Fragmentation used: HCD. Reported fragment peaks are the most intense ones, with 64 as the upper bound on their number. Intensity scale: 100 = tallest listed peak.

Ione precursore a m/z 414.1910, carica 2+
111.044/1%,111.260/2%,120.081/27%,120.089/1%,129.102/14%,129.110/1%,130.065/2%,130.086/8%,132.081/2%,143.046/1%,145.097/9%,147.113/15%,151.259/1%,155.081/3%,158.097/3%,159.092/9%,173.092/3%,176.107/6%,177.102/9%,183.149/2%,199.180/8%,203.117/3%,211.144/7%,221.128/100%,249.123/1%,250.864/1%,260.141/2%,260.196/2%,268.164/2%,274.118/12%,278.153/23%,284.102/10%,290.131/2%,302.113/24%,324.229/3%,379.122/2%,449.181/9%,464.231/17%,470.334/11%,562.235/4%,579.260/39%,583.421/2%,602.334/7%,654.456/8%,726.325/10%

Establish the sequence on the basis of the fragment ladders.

Precursor neutral mass is 826.367 Da (m/z 414.1910, charge state 2+).

Start at 19.018 (water plus a proton) and follow the y series from the C-terminus:
y1 147.113: +128.095 = K
y2 278.153: +131.040 = M
y3 464.231: +186.078 = W
y4 579.260: +115.029 = D
y5 726.325: +147.065 = F
The last y ion falls 101.05 short of MH+, which corresponds to T

Calculated mass 826.368 Da; matched peptide TFDWMK.

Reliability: firm
Assignments:
120.081	F immonium
129.102	y1-H2O
130.086	y1-NH3
147.113	y1
159.092	W immonium
221.128	a2
249.123	b2
260.141	y2-H2O
274.118	internal-DW-CO
278.153	y2
290.131	y4++
302.113	internal-DW
449.181	internal-FDW
464.231	y3
562.235	y4-NH3
579.260	y4
726.325	y5